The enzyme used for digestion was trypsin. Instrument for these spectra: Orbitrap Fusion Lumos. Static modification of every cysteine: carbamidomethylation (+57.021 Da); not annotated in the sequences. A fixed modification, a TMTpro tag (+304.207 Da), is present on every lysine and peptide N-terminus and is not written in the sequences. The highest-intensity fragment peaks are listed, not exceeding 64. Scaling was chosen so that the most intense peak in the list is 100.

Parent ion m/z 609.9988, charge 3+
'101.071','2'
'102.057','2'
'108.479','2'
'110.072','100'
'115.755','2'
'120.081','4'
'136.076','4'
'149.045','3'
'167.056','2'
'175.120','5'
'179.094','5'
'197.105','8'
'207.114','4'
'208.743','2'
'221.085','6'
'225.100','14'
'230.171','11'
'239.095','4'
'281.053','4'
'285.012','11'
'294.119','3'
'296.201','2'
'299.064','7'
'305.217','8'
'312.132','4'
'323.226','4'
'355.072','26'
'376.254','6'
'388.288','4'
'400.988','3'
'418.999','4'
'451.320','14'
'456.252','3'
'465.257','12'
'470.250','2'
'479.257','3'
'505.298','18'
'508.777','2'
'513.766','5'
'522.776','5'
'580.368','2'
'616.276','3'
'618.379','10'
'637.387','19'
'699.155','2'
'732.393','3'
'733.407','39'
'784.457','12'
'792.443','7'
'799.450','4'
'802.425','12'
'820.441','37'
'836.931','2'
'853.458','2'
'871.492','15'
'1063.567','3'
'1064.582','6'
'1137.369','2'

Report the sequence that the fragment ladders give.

The 3+ precursor at m/z 609.9988 corresponds to a neutral mass of 1826.975 Da.

The y ions, taken from the C-terminus, build up from water plus a proton (19.018):
y1 451.320: +432.302 = K(+304.21)
y2 580.368: +129.048 = E
y3 637.387: +57.019 = G
y4 784.457: +147.070 = F
y5 871.492: +87.035 = S
Interval from the last y ion to the full peptide (MH+): 956.49 = a gap, not read here

b ions, from the N-terminus, starting at a proton (1.007):
b1 376.254: +375.247 = A with the terminal +304.21
b2 505.298: +129.044 = E
b3 618.379: +113.081 = L/I
b4 733.407: +115.028 = D
b5 820.441: +87.034 = S

Between the cleavages of b 820.441 and y 871.492, by the precursor mass: 137.06 = H

The matching peptide is AEIDSHSFGEK; 1826.966 Da is its calculated mass. Caveat: nothing in these steps tells L from I.

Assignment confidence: firm, 99%
Marked peaks: 102.057 -> E immonium, 110.072 -> H immonium, 120.081 -> F immonium, 197.105 -> internal SH-CO, 225.100 -> internal SH, 294.119 -> internal SHS-H2O, 305.217 -> whole tag, 312.132 -> internal SHS, 376.254 -> b1+, 451.320 -> y1+, 470.250 -> b6-H2O++, 479.257 -> b6++, 505.298 -> b2+, 513.766 -> b7-H2O++, 522.776 -> b7++, 580.368 -> y2+, 618.379 -> b3+, 637.387 -> y3+, 733.407 -> b4+, 784.457 -> y4+, 792.443 -> a5+, 802.425 -> b5-H2O+, 820.441 -> b5+, 871.492 -> y5+